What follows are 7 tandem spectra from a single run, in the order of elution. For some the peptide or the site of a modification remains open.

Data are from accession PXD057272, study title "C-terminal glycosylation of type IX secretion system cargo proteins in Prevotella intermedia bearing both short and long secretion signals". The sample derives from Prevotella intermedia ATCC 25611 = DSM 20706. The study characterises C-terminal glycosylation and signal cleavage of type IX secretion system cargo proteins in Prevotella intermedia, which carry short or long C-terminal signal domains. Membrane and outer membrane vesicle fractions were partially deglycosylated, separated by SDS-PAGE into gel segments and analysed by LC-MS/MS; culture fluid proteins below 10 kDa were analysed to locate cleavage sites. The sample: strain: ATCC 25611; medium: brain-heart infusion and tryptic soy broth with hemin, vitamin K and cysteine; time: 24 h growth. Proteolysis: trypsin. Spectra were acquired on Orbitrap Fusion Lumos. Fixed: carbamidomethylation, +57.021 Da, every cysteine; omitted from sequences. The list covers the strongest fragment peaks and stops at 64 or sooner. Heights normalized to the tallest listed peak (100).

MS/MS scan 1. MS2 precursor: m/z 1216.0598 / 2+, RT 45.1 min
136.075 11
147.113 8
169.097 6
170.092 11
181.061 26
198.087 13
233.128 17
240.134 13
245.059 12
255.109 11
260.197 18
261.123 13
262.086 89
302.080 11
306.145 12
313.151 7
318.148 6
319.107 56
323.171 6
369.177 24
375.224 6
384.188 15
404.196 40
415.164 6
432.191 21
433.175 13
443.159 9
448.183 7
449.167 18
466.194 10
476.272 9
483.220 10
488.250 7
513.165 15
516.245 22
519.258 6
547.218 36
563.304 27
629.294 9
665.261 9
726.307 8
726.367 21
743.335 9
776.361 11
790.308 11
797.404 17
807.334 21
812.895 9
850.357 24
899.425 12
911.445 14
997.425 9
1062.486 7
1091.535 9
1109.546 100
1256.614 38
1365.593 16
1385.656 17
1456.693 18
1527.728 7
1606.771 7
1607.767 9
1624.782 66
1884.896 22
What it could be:
- NM[Oxidation]GIDPYPAAEFPTNAYSTDIK, 99%
Calculated mass: 2430.1049 Da; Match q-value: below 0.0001; Protein match: Lysine--tRNA ligase (lysS, A0A2D3L5L2); Order not fixed by the main ion series: N1-M2, P6-Y7, P13-T14
Labelled peaks: 147.113 y1, 260.197 y2, 375.224 y3, 476.272 y4, 563.304 y5, 726.367 y6, 797.404 y7, 911.445 y8, 1109.546 y10, 1256.614 y11, 1385.656 y12, 1456.693 y13, 1527.728 y14, 1624.782 y15, 812.895 y15^2, 1884.896 y17, 262.086 b2, 319.107 b3, 432.191 b4, 547.218 b5, 807.334 b7, 1091.535 y10-H2O, 1606.771 y15-H2O, 1607.767 y15-NH3, 198.087 b2-CH4SO, 245.059 b2-NH3, 255.109 b3-CH4SO, 302.080 b3-NH3, 415.164 b4-NH3, 483.220 b5-CH4SO, 743.335 b7-CH4SO, 790.308 b7-NH3, 404.196 a4, 169.097 internal-PA, 233.128 internal-PY-CO, 240.134 internal-PAA, 261.123 internal-PY, 313.151 internal-PTN, 318.148 internal-M[Oxidation]GI, 369.177 internal-PAAE, 384.188 internal-PTNA, 433.175 internal-M[Oxidation]GID, 516.245 internal-PAAEF, 629.294 internal-PYPAAE, 136.075 immonium Y

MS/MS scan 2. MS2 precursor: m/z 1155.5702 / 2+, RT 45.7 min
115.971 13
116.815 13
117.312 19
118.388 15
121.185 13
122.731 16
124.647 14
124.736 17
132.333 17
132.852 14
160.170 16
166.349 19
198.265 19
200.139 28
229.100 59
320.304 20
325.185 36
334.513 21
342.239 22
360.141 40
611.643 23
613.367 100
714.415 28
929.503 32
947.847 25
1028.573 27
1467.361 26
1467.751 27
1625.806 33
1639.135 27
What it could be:
- NLPMMVGTM[Oxidation]YGAVTNTPGLGAAK, 30%
- NLPMM[Oxidation]VGTMYGAVTNTPGLGAAK, 15%
- NLPM[Oxidation]MVGTMYGAVTNTPGLGAAK, 10%
The fragments leave the site open.
Labelled peaks (top candidate): 613.367 y7, 714.415 y8, 929.503 y10, 1028.573 y11, 325.185 b3, 200.139 a2, 360.141 internal-PMM

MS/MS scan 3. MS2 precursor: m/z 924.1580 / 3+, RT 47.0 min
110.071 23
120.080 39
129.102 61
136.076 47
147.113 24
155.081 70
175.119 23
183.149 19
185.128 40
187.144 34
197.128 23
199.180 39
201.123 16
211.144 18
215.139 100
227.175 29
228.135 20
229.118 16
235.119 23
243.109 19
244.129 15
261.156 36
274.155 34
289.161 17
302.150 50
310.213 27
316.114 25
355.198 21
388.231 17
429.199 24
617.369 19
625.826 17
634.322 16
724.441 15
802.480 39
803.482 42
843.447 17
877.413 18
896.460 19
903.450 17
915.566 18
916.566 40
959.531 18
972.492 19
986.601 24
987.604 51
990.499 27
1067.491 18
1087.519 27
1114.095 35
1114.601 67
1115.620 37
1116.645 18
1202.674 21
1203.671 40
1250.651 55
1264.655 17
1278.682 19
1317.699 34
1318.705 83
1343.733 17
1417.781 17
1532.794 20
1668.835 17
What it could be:
- ELPGFPIVLHGSSSVPEKYVEMINK, 90%
Calculated mass: 2769.4411 Da; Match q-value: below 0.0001; Protein match: Fructose-1,6-bisphosphate aldolase, class II (fba, A0A2A6ECV4); Order not fixed by the main ion series: E1-L2, P3-F5, P6-V15, P16-K18, Y19-V20, E21-I23
Labelled peaks: 147.113 y1, 261.156 y2, 634.322 y5, 896.460 y7, 1250.651 y10, 625.826 y10^2, 1114.095 y20^2, 1264.655 y23^2, 843.447 y23^3, 129.102 y1-H2O, 244.129 y2-NH3, 215.139 a2, 302.150 internal-PGF, 310.213 internal-PIV, 355.198 internal-PEK, 110.071 immonium H, 120.080 immonium F, 136.076 immonium Y, 1114.601 y20^2 isotope

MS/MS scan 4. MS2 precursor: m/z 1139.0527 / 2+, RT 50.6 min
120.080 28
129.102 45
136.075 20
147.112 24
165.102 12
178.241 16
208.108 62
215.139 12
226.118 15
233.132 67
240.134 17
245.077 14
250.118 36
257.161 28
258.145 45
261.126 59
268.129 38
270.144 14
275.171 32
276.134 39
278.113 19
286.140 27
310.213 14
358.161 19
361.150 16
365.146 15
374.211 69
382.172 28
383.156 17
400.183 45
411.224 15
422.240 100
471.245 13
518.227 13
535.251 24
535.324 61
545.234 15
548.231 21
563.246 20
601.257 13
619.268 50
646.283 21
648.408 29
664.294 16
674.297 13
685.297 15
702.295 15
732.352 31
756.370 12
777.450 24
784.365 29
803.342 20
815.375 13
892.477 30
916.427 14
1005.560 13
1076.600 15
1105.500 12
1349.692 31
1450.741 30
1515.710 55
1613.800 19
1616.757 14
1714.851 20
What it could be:
- M[Oxidation]ILSSLTPAELCNVIANGDDK, 90%
Calculated mass: 2276.1028 Da; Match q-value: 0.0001; Protein match: Holliday junction branch migration complex subunit RuvA (ruvA, A0A2M8M817); Order not fixed by the main ion series: M1-I2, S4-L6, P8-L11, C12-V14, N17-D20
Labelled peaks: 147.112 y1, 548.231 y5, 619.268 y6, 732.352 y7, 1105.500 y10, 1515.710 y14, 1616.757 y15, 261.126 b2, 374.211 b3, 129.102 y1-H2O, 601.257 y6-H2O, 310.213 b3-CH4SO, 233.132 a2, 270.144 internal-TPA, 411.224 internal-PAEL, 685.297 internal-PAELCN

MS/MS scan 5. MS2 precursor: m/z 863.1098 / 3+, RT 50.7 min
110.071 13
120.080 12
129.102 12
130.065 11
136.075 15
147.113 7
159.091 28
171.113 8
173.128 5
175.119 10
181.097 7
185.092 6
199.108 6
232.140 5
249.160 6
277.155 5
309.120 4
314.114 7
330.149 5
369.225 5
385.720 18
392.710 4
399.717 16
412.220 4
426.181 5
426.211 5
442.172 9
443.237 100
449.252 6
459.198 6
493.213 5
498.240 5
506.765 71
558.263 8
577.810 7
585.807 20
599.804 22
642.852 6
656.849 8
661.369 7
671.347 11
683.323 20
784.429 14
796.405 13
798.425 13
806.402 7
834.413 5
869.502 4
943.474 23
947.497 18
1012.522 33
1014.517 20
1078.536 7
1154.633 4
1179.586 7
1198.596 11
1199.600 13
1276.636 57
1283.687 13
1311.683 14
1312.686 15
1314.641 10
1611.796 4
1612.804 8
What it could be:
- IDRLYHVDWIPTMYLIDPNGR, 99%
Calculated mass: 2586.3053 Da; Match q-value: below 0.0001; Order not fixed by the main ion series: I1-Y5, P18-N19
Labelled peaks: 175.119 y1, 232.140 y2, 443.237 y4, 558.263 y5, 671.347 y6, 784.429 y7, 947.497 y8, 1078.536 y9, 1179.586 y10, 1276.636 y11, 661.369 b5, 798.425 b6, 399.717 b6^2, 449.252 b7^2, 1012.522 b8, 506.765 b8^2, 1198.596 b9, 599.804 b9^2, 1311.683 b10, 426.211 y4-NH3, 1283.687 a10, 171.113 internal-PT-CO, 181.097 internal-PT-H2O, 199.108 internal-PT, 249.160 internal-LY-CO, 277.155 internal-LY, 330.149 internal-PTM, 493.213 internal-PTMY, 110.071 immonium H, 136.075 immonium Y, 159.091 immonium W, 1199.600 b9 isotope, 1312.686 b10 isotope

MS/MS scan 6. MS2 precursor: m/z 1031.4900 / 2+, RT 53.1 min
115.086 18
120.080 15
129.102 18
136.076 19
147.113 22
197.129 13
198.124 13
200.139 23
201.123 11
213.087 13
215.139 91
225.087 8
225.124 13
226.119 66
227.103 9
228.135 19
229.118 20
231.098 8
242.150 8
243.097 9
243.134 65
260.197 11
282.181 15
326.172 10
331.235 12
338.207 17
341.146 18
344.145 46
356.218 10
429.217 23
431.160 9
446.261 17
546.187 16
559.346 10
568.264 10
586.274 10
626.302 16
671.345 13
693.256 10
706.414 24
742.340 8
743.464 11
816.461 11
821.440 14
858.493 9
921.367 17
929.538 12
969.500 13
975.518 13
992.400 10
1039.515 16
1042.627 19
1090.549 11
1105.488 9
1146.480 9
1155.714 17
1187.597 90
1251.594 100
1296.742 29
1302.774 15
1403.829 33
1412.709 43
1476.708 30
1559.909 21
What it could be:
- EILDDPQPDAM[Oxidation]DFLDAIK, 99%
Calculated mass: 2060.9612 Da; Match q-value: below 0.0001; Order not fixed by the main ion series: E1-I2, P6-Q7, P8-D9, A10-M11
Labelled peaks: 147.113 y1, 260.197 y2, 331.235 y3, 446.261 y4, 559.346 y5, 706.414 y6, 821.440 y7, 1039.515 y9, 1251.594 y11, 626.302 y11^2, 1476.708 y13, 243.134 b2, 356.218 b3, 586.274 b5, 129.102 y1-H2O, 975.518 y9-CH4SO, 1090.549 y10-CH4SO, 1187.597 y11-CH4SO, 1412.709 y13-CH4SO, 225.124 b2-H2O, 338.207 b3-H2O, 568.264 b5-H2O, 215.139 a2, 341.146 internal-DPQ, 344.145 internal-LDD, 431.160 internal-PDAM[Oxidation], 546.187 internal-PDAM[Oxidation]D, 693.256 internal-PDAM[Oxidation]DF, 120.080 immonium F

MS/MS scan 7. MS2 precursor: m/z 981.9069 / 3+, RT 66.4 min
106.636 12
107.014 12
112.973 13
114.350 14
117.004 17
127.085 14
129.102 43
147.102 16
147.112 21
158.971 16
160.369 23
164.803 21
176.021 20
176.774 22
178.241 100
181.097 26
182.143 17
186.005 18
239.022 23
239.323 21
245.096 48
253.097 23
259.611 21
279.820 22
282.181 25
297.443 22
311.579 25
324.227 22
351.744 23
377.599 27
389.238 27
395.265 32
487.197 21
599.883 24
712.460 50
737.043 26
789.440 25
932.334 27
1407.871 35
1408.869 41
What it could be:
- M[Oxidation]PSPAIIAQALAEVKPALMIAVPLIIEK, 60%
Labelled peaks: 147.112 y1, 389.238 y3, 712.460 y6, 1407.871 y13, 245.096 b2, 129.102 y1-H2O, 181.097 b2-CH4SO, 1408.869 y13 isotope